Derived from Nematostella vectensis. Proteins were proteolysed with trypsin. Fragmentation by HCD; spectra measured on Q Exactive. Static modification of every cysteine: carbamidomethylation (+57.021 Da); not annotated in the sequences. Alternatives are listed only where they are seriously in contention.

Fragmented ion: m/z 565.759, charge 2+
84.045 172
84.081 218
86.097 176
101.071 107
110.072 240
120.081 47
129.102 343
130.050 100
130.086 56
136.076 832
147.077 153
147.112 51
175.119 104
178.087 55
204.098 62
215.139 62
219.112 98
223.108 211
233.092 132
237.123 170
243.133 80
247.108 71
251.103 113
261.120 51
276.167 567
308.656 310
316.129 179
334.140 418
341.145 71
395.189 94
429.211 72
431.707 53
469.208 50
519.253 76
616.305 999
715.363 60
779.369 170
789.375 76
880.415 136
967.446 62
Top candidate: YSTYPAGDTR (almost certain, 99%)
Modified residues: none
Bonds covered: 7 of 9
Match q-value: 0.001
From protein: Uncharacterized protein (NEMVEDRAFT_v1g243058, A7S5T2)
Position in protein: 116-125
Precursor neutral mass: 1129.503 Da
Peptide ends: one end was not made by the enzyme
Peak assignments:
136.076 Y immonium
175.119 y1
223.108 a2
233.092 b2-H2O
251.103 b2
276.167 y2
308.656 y6 2+
334.140 b3-H2O
341.145 internal PAGD
431.707 y8-H2O 2+
519.253 y5
616.305 y6
779.369 y7
880.415 y8
967.446 y9